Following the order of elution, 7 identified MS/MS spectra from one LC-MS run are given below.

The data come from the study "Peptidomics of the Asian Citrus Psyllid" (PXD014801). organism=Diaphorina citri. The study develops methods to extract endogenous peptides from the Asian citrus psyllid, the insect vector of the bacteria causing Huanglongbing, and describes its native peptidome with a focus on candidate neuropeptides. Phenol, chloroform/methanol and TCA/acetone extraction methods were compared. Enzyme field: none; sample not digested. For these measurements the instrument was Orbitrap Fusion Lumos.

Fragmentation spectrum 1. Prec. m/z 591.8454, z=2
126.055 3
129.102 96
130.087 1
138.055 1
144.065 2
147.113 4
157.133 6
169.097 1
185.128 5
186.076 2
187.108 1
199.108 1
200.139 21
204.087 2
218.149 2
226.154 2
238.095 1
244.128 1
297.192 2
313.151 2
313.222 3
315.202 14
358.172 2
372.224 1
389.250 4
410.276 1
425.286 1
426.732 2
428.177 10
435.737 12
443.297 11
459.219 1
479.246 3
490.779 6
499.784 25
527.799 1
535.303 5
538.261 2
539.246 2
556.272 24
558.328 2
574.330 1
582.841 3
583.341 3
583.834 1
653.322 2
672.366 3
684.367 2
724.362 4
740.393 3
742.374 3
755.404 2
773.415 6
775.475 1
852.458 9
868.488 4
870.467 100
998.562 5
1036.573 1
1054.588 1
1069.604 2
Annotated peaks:
| m/z | ion |
|---|---|
| 129.102 | y1-18 |
| 130.087 | y1-17 |
| 147.113 | y1 |
| 157.133 | a2 |
| 169.097 | internal PA |
| 185.128 | b2 |
| 199.108 | internal PT |
| 200.139 | y2-18 |
| 218.149 | y2 |
| 226.154 | internal KP |
| 244.128 | internal DK |
| 297.192 | y3-18 |
| 313.151 | internal PTN |
| 313.222 | b3 |
| 315.202 | y3 |
| 358.172 | internal NDK |
| 410.276 | b4 |
| 425.286 | y4-18 |
| 426.732 | y8-18(2+) |
| 428.177 | internal PTND |
| 435.737 | y8(2+) |
| 443.297 | y4 |
| 459.219 | internal TNDK |
| 490.779 | y9-18(2+) |
| 499.784 | y9(2+) |
| 535.303 | y10(2+) |
| 556.272 | internal PTNDK |
| 558.328 | y5 |
| 582.841 | prec-18(2+) |
| 583.341 | prec-18(2+) isotope |
| 653.322 | internal PTNDKP |
| 672.366 | y6 |
| 740.393 | b7 |
| 755.404 | y7-18 |
| 773.415 | y7 |
| 852.458 | y8-18 |
| 868.488 | b8 |
| 870.467 | y8 |
| 998.562 | y9 |
| 1036.573 | b10 |
| 1069.604 | y10 |
Best candidate: LAKPTNDKPAK - 99%
Stretches of unproven order: none

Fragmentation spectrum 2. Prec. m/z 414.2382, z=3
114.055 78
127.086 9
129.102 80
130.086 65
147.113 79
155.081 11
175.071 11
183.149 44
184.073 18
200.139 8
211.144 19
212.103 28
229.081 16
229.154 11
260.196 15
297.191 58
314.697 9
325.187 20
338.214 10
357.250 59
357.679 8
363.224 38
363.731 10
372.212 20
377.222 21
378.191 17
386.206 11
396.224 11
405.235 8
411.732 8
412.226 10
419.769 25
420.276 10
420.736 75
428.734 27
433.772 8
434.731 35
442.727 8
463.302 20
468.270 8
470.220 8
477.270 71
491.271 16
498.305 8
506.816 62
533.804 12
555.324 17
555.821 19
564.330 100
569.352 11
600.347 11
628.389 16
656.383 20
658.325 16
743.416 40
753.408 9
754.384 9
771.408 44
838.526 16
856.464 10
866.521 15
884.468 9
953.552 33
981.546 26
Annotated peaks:
| m/z | ion |
|---|---|
| 114.055 | b1 |
| 129.102 | y1-18 |
| 130.086 | y1-17 |
| 147.113 | y1 |
| 229.081 | b2 |
| 260.196 | y2 |
| 325.187 | internal NIP |
| 338.214 | y9(3+) |
| 357.250 | y3 |
| 463.302 | y8(2+) |
| 498.305 | y9-17(2+) |
| 506.816 | y9(2+) |
| 555.324 | y10-18(2+) |
| 555.821 | y10-17(2+) |
| 564.330 | y10(2+) |
Best candidate: [Acetyl]-ADSGKRNIPIK - 98%
Stretches of unproven order: G4-I8

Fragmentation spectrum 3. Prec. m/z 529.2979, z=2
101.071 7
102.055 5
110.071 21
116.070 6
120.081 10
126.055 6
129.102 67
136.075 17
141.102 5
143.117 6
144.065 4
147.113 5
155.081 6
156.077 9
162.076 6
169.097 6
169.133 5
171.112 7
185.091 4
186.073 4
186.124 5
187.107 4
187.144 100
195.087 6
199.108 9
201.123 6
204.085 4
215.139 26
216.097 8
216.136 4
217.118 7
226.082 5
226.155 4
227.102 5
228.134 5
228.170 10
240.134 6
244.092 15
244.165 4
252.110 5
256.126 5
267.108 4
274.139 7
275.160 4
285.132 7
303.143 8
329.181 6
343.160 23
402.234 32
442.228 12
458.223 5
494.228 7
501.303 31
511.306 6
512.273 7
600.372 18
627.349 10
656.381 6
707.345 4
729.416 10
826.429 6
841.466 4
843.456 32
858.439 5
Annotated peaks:
| m/z | ion |
|---|---|
| 102.055 | y1-18 |
| 155.081 | internal GP |
| 186.124 | internal KG |
| 187.144 | a2 |
| 199.108 | y2-18 |
| 215.139 | b2 |
| 216.097 | internal NE-28 |
| 217.118 | y2 |
| 226.082 | internal NE-18 |
| 228.134 | internal LN |
| 228.170 | internal VK |
| 244.092 | internal NE |
| 256.126 | y3-18 |
| 274.139 | y3 |
| 329.181 | b3 |
| 343.160 | internal NEV |
| 402.234 | y4 |
| 442.228 | internal NEVV |
| 458.223 | b4 |
| 501.303 | y5 |
| 600.372 | y6 |
| 729.416 | y7 |
| 826.429 | y8-17 |
| 843.456 | y8 |
Best candidate: TLNEVVKGPT - 99%
Protein's organism: Diaphorina citri | Stretches of unproven order: T1-L2, P9-T10

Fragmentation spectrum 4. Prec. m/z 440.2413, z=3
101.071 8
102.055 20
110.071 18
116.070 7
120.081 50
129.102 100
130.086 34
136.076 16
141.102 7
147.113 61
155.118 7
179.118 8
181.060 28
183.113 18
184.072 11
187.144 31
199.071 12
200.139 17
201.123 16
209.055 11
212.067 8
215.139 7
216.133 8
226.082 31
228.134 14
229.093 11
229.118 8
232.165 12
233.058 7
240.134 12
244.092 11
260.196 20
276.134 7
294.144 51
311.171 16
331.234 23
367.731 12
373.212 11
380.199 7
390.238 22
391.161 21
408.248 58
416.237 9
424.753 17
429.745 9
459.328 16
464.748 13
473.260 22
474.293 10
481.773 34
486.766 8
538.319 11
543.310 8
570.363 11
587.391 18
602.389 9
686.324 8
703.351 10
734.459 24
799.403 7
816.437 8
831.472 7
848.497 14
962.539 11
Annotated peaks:
| m/z | ion |
|---|---|
| 101.071 | Q immonium |
| 102.055 | a1 |
| 120.081 | F immonium |
| 129.102 | y1-18 |
| 130.086 | y1-17 |
| 147.113 | y1 |
| 226.082 | b2-18 |
| 244.092 | b2 |
| 260.196 | y2 |
| 331.234 | y3 |
| 367.731 | y6(2+) |
| 416.237 | y7-17(2+) |
| 424.753 | y7(2+) |
| 459.328 | y4 |
| 473.260 | y8-17(2+) |
| 481.773 | y8(2+) |
| 538.319 | y9(2+) |
| 570.363 | y5-17 |
| 587.391 | y5 |
| 734.459 | y6 |
| 831.472 | y7-17 |
| 848.497 | y7 |
| 962.539 | y8 |
Best candidate: ENINNFQKAIK - 99%
Protein's organism: Diaphorina citri | Stretches of unproven order: E1-N2

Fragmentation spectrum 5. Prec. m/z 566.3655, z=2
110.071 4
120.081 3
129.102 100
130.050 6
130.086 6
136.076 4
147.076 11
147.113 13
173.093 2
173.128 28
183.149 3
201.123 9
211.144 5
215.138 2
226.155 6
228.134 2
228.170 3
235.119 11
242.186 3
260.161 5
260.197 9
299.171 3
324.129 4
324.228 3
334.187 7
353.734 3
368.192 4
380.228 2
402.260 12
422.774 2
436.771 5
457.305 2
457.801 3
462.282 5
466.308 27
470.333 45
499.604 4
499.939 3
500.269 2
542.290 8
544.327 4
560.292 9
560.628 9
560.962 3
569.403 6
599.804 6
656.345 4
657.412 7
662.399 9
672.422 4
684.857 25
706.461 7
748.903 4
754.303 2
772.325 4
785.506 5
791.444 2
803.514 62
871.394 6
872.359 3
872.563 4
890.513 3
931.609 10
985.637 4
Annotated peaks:
| m/z | ion |
|---|---|
| 110.071 | H immonium |
| 129.102 | y1-18 |
| 130.086 | y1-17 |
| 147.113 | y1 |
| 173.128 | a2 |
| 183.149 | internal PL-28 |
| 201.123 | b2 |
| 211.144 | internal PL |
| 226.155 | internal KP |
| 228.170 | internal VK |
| 235.119 | internal PH |
| 242.186 | y2-18 |
| 260.197 | y2 |
| 324.228 | internal PLI |
| 334.187 | internal PHV |
| 353.734 | y6(2+) |
| 380.228 | b7(2+) |
| 402.260 | y7(2+) |
| 436.771 | b8(2+) |
| 462.282 | internal VKPH |
| 466.308 | y8(2+) |
| 470.333 | y4 |
| 544.327 | internal PHVPL |
| 569.403 | y5 |
| 657.412 | internal PHVPLI |
| 662.399 | b6 |
| 706.461 | y6 |
| 803.514 | y7 |
| 931.609 | y8 |
Best candidate: TVKPHVPLIK - 99%
Protein's organism: Diaphorina citri | Stretches of unproven order: T1-V2

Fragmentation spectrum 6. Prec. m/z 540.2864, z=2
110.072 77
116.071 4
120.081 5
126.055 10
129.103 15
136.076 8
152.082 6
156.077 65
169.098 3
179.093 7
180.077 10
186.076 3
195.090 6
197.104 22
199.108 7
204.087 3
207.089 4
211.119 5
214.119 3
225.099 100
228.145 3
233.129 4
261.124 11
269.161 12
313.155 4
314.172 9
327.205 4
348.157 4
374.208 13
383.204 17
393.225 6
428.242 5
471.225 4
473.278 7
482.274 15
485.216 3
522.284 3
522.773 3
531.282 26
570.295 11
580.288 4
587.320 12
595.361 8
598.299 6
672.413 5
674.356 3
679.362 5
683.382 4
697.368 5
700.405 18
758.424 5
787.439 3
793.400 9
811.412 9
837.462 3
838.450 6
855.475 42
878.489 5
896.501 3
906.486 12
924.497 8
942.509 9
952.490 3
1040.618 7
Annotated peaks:
| m/z | ion |
|---|---|
| 110.072 | H immonium |
| 136.076 | Y immonium |
| 156.077 | y1 |
| 197.104 | a2 |
| 207.089 | b2-18 |
| 214.119 | internal VN |
| 225.099 | b2 |
| 233.129 | y4-17(2+) |
| 261.124 | internal PY |
| 269.161 | y2 |
| 327.205 | internal IVN |
| 348.157 | internal SPY |
| 374.208 | internal PYI |
| 383.204 | y3 |
| 428.242 | y7(2+) |
| 473.278 | internal PYIV |
| 482.274 | y4 |
| 485.216 | b4 |
| 531.282 | prec-18(2+) |
| 580.288 | b5-18 |
| 587.320 | internal PYIVN |
| 595.361 | y5 |
| 598.299 | b5 |
| 679.362 | b6-18 |
| 697.368 | b6 |
| 700.405 | internal PYIVNL |
| 758.424 | y6 |
| 793.400 | b7-18 |
| 811.412 | b7 |
| 838.450 | y7-17 |
| 855.475 | y7 |
| 896.501 | a8 |
| 906.486 | b8-18 |
| 924.497 | b8 |
| 942.509 | y8 |
Best candidate: HSPYIVNLH - 99%
Protein's organism: Diaphorina citri | Stretches of unproven order: none

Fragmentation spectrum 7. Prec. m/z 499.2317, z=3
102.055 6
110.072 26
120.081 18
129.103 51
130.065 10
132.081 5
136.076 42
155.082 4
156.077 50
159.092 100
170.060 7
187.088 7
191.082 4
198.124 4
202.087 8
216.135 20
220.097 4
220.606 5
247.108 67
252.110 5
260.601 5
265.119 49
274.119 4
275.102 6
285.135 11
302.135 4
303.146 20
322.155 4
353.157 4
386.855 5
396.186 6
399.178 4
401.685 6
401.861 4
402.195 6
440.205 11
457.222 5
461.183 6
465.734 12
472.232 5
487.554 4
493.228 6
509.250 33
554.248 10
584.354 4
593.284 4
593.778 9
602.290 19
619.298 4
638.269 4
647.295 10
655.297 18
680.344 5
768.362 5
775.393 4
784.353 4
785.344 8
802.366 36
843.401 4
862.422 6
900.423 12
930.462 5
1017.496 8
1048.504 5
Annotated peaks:
| m/z | ion |
|---|---|
| 102.055 | a1 |
| 110.072 | H immonium |
| 120.081 | F immonium |
| 136.076 | Y immonium |
| 156.077 | y1 |
| 159.092 | W immonium |
| 198.124 | internal SK-18 |
| 216.135 | internal SK |
| 220.606 | y3(2+) |
| 252.110 | internal NH |
| 265.119 | a2 |
| 274.119 | internal WS |
| 275.102 | b2-18 |
| 285.135 | y2-18 |
| 303.146 | y2 |
| 353.157 | internal TNH |
| 399.178 | internal NHF |
| 401.685 | y6(2+) |
| 401.861 | y9(3+) |
| 402.195 | y9(3+) isotope |
| 440.205 | y3 |
| 457.222 | y7-17(2+) |
| 461.183 | b3-18 |
| 465.734 | y7(2+) |
| 493.228 | prec-18(3+) |
| 509.250 | y8(2+) |
| 554.248 | y4 |
| 593.284 | y9-18(2+) |
| 593.778 | y9-17(2+) |
| 602.290 | y9(2+) |
| 638.269 | y5-17 |
| 655.297 | y5 |
| 784.353 | y6-18 |
| 785.344 | y6-17 |
| 802.366 | y6 |
| 930.462 | y7 |
| 1017.496 | y8 |
Best candidate: EYWSKFTNHFH - 99%
Protein's organism: Diaphorina citri | Stretches of unproven order: E1-Y2